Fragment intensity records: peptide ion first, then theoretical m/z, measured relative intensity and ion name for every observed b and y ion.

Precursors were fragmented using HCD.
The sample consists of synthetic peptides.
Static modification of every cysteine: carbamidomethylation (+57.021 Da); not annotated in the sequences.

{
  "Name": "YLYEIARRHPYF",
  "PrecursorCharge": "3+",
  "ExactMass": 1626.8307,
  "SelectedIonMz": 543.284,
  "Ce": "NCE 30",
  "mz": [166.086, 277.155, 426.202, 530.296, 594.817, 676.349, 732.891],
  "rel": [20, 70, 10, 40, 90, 999, 310],
  "annotation": ["y1+", "b2+", "y3+", "y8++", "y9++", "y10++", "y11++"]
}

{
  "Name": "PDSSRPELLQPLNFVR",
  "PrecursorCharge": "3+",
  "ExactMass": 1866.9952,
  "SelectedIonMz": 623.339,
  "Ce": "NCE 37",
  "mz": [175.119, 213.087, 274.187, 300.119, 373.221, 385.177, 421.256, 441.719, 498.261, 535.299, 543.252, 562.291, 648.383, 741.433, 745.436, 769.348, 784.949, 828.465, 873.494, 882.432, 885.979, 986.578, 995.516, 1123.574, 1325.758],
  "rel": [220, 110, 30, 20, 70, 110, 50, 140, 30, 240, 70, 10, 170, 10, 999, 260, 20, 190, 150, 280, 240, 40, 230, 80, 30],
  "annotation": ["y1+", "b2+", "y2+", "b3+", "y6++", "b7++", "y3+", "b8++", "b9++", "y4+", "b5+", "b10++", "y5+", "y12++", "y6+", "b7+", "y13++", "y14++", "y7+", "b8+", "y15++", "y8+", "b9+", "b10+", "y11+"]
}

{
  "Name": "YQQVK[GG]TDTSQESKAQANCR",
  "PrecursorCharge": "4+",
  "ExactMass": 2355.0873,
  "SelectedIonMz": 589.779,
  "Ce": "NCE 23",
  "mz": [292.129, 381.201, 397.856, 420.188, 426.867, 467.730, 489.238, 519.256, 532.251, 532.574, 539.762, 583.278, 596.280, 613.287, 639.796, 646.310, 647.307, 688.996, 690.320, 711.828, 731.682, 747.834, 761.394, 798.358, 919.427, 977.469],
  "rel": [649, 100, 40, 200, 60, 150, 150, 190, 260, 90, 100, 210, 340, 529, 519, 629, 110, 999, 390, 60, 100, 250, 130, 529, 90, 60],
  "annotation": ["b2+", "b5++", "y10+++", "b3+", "y11+++", "y8++", "b7++", "b4+", "y9++", "y14+++", "b8++", "b9++", "y10++", "y15+++", "y11++", "y16+++", "b10++", "y17+++", "y12++", "b11++", "y18+++", "y13++", "b5+", "y14++", "y15++", "b7+"]
}